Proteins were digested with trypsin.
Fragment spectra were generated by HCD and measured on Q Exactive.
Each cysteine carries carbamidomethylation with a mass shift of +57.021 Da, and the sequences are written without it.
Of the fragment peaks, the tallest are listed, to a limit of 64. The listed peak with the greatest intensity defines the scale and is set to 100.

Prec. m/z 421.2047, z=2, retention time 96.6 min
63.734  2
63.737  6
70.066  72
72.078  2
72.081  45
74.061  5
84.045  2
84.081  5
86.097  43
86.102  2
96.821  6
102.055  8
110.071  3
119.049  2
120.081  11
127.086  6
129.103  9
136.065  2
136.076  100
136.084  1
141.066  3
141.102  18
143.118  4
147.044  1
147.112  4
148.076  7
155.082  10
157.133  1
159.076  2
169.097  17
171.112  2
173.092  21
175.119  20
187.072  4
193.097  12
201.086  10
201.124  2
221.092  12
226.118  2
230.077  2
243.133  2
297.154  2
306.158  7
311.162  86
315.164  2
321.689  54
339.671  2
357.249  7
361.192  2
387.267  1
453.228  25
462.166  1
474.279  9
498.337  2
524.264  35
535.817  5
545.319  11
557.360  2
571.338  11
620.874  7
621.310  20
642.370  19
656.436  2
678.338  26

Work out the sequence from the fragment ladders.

Charge 2+ and m/z 421.2047 put the neutral mass of the precursor at 840.395 Da.

y series, read from the C-terminus, beginning at water plus a proton (19.018):
y1 175.119: +156.101 = R
y2 306.158: +131.039 = M
y3 453.228: +147.070 = F
y4 524.264: +71.036 = A
y5 621.310: +97.046 = P
y6 678.338: +57.028 = G
From: last y ion; to: whole peptide (MH+); difference: 163.06 = Y

Peptide matched to the spectrum: YGPAFMR, computed mass 840.395 Da.

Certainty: 99%
Peak labels:
175.119  y1
306.158  y2
453.228  y3
524.264  y4
621.310  y5
311.162  y5++
678.338  y6
339.671  y6++
221.092  b2
193.097  a2
127.086  GP-CO internal
141.102  PA-CO internal
155.082  GP internal
169.097  PA internal
226.118  GPA internal
70.066  immonium P
120.081  immonium F
136.076  immonium Y